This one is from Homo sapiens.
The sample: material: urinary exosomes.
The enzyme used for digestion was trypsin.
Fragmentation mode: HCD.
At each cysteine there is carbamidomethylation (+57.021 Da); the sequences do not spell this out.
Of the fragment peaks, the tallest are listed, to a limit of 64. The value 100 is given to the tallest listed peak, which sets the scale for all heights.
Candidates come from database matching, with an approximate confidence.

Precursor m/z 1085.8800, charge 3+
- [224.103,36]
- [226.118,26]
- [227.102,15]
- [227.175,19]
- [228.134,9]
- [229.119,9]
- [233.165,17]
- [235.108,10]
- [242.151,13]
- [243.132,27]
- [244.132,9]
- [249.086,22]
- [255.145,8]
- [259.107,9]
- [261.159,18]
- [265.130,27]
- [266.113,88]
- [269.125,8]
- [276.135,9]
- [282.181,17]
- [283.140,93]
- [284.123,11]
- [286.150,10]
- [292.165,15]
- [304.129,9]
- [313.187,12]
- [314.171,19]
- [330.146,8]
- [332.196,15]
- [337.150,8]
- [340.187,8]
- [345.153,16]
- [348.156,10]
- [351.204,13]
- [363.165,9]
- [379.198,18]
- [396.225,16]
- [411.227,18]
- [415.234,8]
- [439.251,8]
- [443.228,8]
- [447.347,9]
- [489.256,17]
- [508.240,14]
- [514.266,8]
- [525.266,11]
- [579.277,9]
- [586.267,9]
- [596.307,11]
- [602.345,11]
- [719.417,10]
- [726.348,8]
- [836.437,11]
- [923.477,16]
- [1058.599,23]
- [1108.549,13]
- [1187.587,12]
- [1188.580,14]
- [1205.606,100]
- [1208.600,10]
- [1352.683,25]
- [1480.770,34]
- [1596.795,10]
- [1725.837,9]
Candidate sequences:
- NPALEAFLAQFSQLEDKFPGQSSFLWQR via the M+1 peak (very likely, 85%)
Elemental formula: C151H220N38O43
Share of listed intensity explained: 70%
Cleavages seen: 12 of 27
Source protein: Torsin-1A-interacting protein 2 (TOR1AIP2, Q8NFQ8)
Location: 249-276
Precursor neutral mass: 3254.618 Da (M+1 peak)
Order not fixed by the main ion series: N1-A3, F7-D16, G20-Q21, S23-F24, W26-R28
Peaks accounted for:
- [224.103,36] unknown
- [226.118,26] unknown
- [227.102,15] unknown
- [227.175,19] unknown
- [228.134,9] unknown
- [229.119,9] unknown
- [233.165,17] int(FL-CO)
- [235.108,10] int(FS)
- [242.151,13] int(QL)
- [243.132,27] int(LE)
- [244.132,9] unknown
- [249.086,22] unknown
- [255.145,8] a3
- [259.107,9] unknown
- [261.159,18] int(FL)
- [265.130,27] b3-H2O
- [266.113,88] b3-NH3
- [269.125,8] unknown
- [276.135,9] int(QF)
- [282.181,17] int(PAL)
- [283.140,93] b3
- [284.123,11] unknown
- [286.150,10] y2-NH3
- [292.165,15] unknown
- [304.129,9] unknown
- [313.187,12] int(LAQ)
- [314.171,19] int(ALE)
- [330.146,8] int(EAF-H2O)
- [332.196,15] int(AFL)
- [337.150,8] unknown
- [340.187,8] unknown
- [345.153,16] int(QFS-H2O)
- [348.156,10] int(EAF)
- [351.204,13] unknown
- [363.165,9] int(QFS)
- [379.198,18] b4-NH3
- [396.225,16] b4
- [411.227,18] int(PALE)
- [415.234,8] unknown
- [439.251,8] unknown
- [443.228,8] unknown
- [447.347,9] unknown
- [489.256,17] y3
- [508.240,14] b5-NH3
- [514.266,8] unknown
- [525.266,11] b5
- [579.277,9] b6-NH3
- [586.267,9] unknown
- [596.307,11] b6
- [602.345,11] y4
- [719.417,10] unknown
- [726.348,8] b7-NH3
- [836.437,11] y6
- [923.477,16] y7
- [1058.599,23] unknown
- [1108.549,13] y9
- [1187.587,12] y10-H2O
- [1188.580,14] y10-NH3
- [1205.606,100] y10
- [1208.600,10] unknown
- [1352.683,25] y11
- [1480.770,34] y12
- [1596.795,10] unknown
- [1725.837,9] unknown